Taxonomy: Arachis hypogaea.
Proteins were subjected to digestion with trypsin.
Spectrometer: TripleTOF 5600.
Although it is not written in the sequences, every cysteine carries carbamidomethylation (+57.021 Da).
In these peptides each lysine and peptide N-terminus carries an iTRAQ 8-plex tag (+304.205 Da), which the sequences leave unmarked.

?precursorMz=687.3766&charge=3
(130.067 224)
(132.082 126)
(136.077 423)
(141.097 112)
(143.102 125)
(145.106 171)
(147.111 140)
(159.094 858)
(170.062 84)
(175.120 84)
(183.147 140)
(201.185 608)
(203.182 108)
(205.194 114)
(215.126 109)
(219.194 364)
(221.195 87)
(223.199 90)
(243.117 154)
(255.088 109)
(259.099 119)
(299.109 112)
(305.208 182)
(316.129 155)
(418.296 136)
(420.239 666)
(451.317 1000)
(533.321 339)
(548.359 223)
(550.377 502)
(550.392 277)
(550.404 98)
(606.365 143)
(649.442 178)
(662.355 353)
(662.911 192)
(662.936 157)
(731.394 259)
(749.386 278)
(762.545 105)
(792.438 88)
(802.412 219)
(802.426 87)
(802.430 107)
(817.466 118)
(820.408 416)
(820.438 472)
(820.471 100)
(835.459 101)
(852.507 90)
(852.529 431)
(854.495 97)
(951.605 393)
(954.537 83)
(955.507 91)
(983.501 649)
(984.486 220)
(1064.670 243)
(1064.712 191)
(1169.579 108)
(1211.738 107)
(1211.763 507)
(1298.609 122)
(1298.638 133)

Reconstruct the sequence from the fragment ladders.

The precursor's neutral mass is 2059.108 Da, given m/z 687.3766 and charge 3+.

y series (read from the C-terminus; start 19.018, water plus a proton):
y1 451.317: +432.299 = K(+304.21)
y2 550.392: +99.075 = V
y3 649.442: +99.050 = V
y4 762.545: +113.103 = L/I
The last y ion falls 1297.57 short of MH+, which corresponds to an open gap

With a proton (1.007) as the starting point, the b ladder from the N-terminus reads:
b1 420.239: +419.232 = D with the terminal +304.21
b2 533.321: +113.082 = L/I
b3 662.355: +129.034 = E
b4 749.386: +87.031 = S
b5 820.438: +71.052 = A
b6 983.501: +163.063 = Y
b7 1169.579: +186.078 = W
b8 1298.609: +129.030 = E

The peptide that matches is DIESAYWELVVK, with a calculated mass of 2059.145 Da. The steps do not tell L from I, so the letters chosen there are not shown by the ladders.

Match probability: 99%
Assignments:
- 136.08: Y immonium
- 159.09: W immonium
- 316.13: internal WE
- 420.24: b1
- 451.32: y1
- 533.32: b2
- 550.39: y2
- 649.44: y3
- 662.36: b3
- 731.39: b4-H2O
- 749.39: b4
- 762.55: y4
- 792.44: a5
- 802.43: b5-H2O
- 820.44: b5
- 955.51: a6
- 983.50: b6
- 1169.58: b7
- 1298.61: b8